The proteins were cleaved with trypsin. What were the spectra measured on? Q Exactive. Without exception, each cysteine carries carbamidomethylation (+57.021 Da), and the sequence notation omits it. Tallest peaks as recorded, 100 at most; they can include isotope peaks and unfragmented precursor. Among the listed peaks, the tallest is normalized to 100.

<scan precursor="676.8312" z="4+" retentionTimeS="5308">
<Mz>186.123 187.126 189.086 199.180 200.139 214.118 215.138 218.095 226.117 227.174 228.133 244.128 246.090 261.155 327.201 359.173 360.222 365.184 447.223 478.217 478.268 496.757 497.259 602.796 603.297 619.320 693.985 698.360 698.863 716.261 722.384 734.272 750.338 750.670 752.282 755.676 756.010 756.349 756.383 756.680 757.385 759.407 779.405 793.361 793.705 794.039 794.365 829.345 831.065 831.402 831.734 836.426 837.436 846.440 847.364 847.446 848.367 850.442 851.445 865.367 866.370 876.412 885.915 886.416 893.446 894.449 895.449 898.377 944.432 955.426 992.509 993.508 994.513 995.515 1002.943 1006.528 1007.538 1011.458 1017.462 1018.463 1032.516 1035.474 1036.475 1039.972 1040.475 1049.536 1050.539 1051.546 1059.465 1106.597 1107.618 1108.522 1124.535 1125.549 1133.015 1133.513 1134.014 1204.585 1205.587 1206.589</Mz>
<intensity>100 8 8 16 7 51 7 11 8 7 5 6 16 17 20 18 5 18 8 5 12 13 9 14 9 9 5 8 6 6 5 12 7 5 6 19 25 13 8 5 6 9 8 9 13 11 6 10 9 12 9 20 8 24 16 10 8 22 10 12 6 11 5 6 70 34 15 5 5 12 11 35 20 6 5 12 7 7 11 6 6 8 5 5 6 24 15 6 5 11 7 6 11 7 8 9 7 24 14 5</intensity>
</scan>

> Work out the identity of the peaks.
261.16 y2 | 360.22 y3 | 619.32 y5 | 756.38 y6 | 447.22 y7^2+ | 992.51 y8 | 496.76 y8^2+ | 1204.59 y10 | 602.80 y10^2+ | 885.92 y15^2+ | 1011.46 y17^2+ | 1039.97 y18^2+ | 1133.02 y19^2+ | 755.68 y19^3+ | 831.07 y21^3+ | 214.12 b2 | 327.20 b3 | 244.13 y2-NH3 | 876.41 y7-NH3 | 1002.94 y17-NH3^2+ | 186.12 a2 | 189.09 internal ST | 199.18 internal II-CO | 227.17 internal II | 359.17 internal CVV | 187.13 a2 isotope | 497.26 y8^2+ isotope | 603.30 y10^2+ isotope | 756.01 y19^3+ isotope | 756.35 y19^3+ 2nd isotope | 756.68 y19^3+ 3rd isotope | 757.39 y6 isotope | 831.40 y21^3+ isotope | 831.73 y21^3+ 2nd isotope | 886.42 y15^2+ isotope | 1040.48 y18^2+ isotope | 1133.51 y19^2+ isotope | 1134.01 y19^2+ 2nd isotope | 1205.59 y10 isotope | 1206.59 y10 2nd isotope

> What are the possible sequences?
NVIIWGNHSSTQYPDVHHCVVNK
Match probability: 99%